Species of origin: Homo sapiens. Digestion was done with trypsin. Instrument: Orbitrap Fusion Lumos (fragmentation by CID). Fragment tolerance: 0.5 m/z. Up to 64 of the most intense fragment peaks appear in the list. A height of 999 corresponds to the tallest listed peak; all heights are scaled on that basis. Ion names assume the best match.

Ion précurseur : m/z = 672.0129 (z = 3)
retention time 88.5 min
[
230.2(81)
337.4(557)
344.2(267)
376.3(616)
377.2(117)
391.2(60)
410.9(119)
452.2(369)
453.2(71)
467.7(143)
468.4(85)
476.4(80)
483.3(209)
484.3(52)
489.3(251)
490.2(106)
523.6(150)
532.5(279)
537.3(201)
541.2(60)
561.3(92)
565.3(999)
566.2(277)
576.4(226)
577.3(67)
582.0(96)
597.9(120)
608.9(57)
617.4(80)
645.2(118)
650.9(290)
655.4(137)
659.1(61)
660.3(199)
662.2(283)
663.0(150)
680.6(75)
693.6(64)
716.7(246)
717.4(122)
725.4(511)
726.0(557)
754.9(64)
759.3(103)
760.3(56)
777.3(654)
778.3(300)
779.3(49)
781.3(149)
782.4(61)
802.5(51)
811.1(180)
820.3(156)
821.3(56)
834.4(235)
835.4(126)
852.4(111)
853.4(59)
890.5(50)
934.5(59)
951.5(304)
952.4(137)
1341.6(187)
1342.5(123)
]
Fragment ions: 337.4 (y4++) | 376.3 (y1) | 377.2 (y1 M+1) | 391.2 (b5++) | 410.9 (y5++) | 452.2 (b2) | 453.2 (b2 M+1) | 476.4 (b7++) | 489.3 (y2) | 490.2 (y2 M+1) | 532.5 (y7++) | 537.3 (a3) | 541.2 (b8++) | 565.3 (b3) | 566.2 (b3 M+1) | 576.4 (y3) | 577.3 (y3 M+1) | 582.0 (y8++) | 597.9 (b9++) | 617.4 (y9++) | 655.4 (y4-H2O) | 659.1 (y10-H2O++) | 662.2 (b4-H2O or b10-H2O++) | 725.4 (y11++) | 781.3 (b5) | 802.5 (y5-H2O) | 820.3 (y5 or b13++) | 834.4 (b6-H2O) | 835.4 (b6-H2O M+1) | 852.4 (b6) | 853.4 (b6 M+1) | 934.5 (y6) | 951.5 (b7) | 952.4 (b7 M+1) | 1341.6 (b10) | 1342.5 (b10 M+1)
Interpretation: [+229.1629]-AC[+47.9847]LDTAVENM[+15.9949]PSLK[+229.1629] (85%)
Elemental formula: C78[13C]8H146N18[15N]2O30S2; Explained intensity: 62%; Backbone bonds with an ion: 11 of 13; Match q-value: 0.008; Protein: Fatty acid synthase (FASN, P49327); Position in protein: 1226-1239; Species: Homo sapiens